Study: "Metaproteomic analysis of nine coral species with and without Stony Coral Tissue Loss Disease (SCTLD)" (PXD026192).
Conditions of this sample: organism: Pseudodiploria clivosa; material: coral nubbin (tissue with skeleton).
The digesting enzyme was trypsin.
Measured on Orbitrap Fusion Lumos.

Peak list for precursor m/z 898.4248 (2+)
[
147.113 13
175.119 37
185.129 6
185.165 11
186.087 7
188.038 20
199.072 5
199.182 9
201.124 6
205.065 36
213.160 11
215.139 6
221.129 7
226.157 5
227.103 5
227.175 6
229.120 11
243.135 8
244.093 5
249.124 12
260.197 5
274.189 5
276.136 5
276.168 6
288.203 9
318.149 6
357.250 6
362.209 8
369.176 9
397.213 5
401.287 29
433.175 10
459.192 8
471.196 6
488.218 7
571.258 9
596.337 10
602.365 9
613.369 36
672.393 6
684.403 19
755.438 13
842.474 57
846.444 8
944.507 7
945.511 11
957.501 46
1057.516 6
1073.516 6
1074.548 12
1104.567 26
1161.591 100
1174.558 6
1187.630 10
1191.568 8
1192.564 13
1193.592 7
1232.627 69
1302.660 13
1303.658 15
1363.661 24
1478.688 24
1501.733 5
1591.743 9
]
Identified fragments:
ion	m/z
y1 +R	175.119
y2 +I	288.203
y3 +I	401.287
y5 +PD	613.369
y6 +A	684.403
y7 +A	755.438
y8 +S	842.474
y9 +D	957.501
y10 +F	1104.567
y11 +G	1161.591
y12 +A	1232.627
y13 +M	1363.661
y14 +D	1478.688
b2 +GM[Oxidation]	205.065
b3 +L	318.149
b4 +D	433.175
y5-17	596.337
b4-64	369.176
b6-64	571.258
int II-28	199.182
int LD-28	201.124
int II	227.175
int LD	229.120
int AGF	276.136
What it could be:
1. GM[Oxidation]LDMAGFDSAAPDIIR: 99%
Theoretical neutral mass: 1794.8281 Da | Precursor mass error: +3.9 ppm | Intensity explained: 65% | Bond coverage: 14 of 16 | Measured neutral mass: 1794.835 Da